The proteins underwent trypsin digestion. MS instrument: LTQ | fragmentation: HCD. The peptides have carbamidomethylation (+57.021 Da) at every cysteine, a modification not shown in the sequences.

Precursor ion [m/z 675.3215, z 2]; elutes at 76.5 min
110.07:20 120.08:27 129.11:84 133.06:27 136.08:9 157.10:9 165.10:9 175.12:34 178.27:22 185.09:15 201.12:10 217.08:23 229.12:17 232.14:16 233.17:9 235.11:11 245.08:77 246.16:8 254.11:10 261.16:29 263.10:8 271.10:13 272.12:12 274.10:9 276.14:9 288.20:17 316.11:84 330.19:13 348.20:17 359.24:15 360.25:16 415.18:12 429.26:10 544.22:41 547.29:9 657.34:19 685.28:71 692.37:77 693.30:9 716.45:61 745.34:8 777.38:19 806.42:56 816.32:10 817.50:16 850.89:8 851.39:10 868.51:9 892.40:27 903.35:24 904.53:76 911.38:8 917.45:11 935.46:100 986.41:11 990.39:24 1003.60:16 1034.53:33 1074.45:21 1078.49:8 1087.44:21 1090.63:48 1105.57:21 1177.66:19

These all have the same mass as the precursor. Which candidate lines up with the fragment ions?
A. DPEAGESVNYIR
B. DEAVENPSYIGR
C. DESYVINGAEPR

Which one? B, DEAVENPSYIGR. Matching b and y ions: 2 for A, 11 for B and 4 for C.

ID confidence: very high
Annotation: immonium Y (136.08); y1 (175.12); a2 (217.08); y2 (232.14); b2 (245.08); b3 (316.11); b4 (415.18); b5 (544.22); y6 (692.37); y7 (806.42); y8-H2O (917.45); y8 (935.46); y9 (1034.53); y10 (1105.57)
Another precursor seems to contribute: FDPSSMPESTHD/2 at m/z 675.27, with b2 (263.10); y2 (271.10); y6 (685.28); y7 (816.32); y8 (903.35); y9 (990.39); y10 (1087.44)